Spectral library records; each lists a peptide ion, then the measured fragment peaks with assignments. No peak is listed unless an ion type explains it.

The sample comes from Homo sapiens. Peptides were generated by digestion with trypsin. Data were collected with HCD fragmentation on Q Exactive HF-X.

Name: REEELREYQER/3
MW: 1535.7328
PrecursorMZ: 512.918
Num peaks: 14
112.087 14 immonium R-NH3
136.076 32 immonium Y
158.092 14 y1-NH3
175.119 87 y1
415.193 18 b3
471.730 11 b7^2
497.259 100 y7^2
507.239 54 precursor-NH3^3
516.237 14 a4
544.236 46 b4
595.285 13 y4
681.815 25 b10^2
690.820 25 y10^2
724.319 13 y5
Probability: 99%

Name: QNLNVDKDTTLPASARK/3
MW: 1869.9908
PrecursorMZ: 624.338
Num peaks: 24
129.102 15 y1-H2O
147.112 6 y1
169.096 3 internal PA
225.098 5 b2-H2O
226.081 6 b2-NH3
228.133 5 internal NL
243.108 9 b2
315.189 43 y6^2
339.164 3 b3-NH3
356.194 3 b3
453.208 5 b4-NH3
461.282 8 y4
505.750 4 b9-H2O^2
532.320 13 y5
552.281 6 b5-NH3
556.275 5 b10-H2O^2
618.338 8 precursor-H2O^3
629.372 100 y6
666.319 4 b6-H2O
742.455 7 y7
910.416 3 b8-NH3
944.544 4 y9
1112.512 3 b10-NH3
1113.518 3 b10-NH3 M+1
Probability: 99%

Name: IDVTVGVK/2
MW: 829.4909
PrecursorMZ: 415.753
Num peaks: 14
72.081 17 immonium V
74.061 2 immonium T
84.081 5 immonium K-NH3
86.097 100 immonium L/I
129.102 6 y1-H2O
130.086 2 y1-NH3
147.112 4 y1
201.123 19 a2
229.118 7 b2
303.202 4 y3
402.274 3 y4
503.318 4 y5
602.388 7 y6
717.413 10 y7
Probability: 99%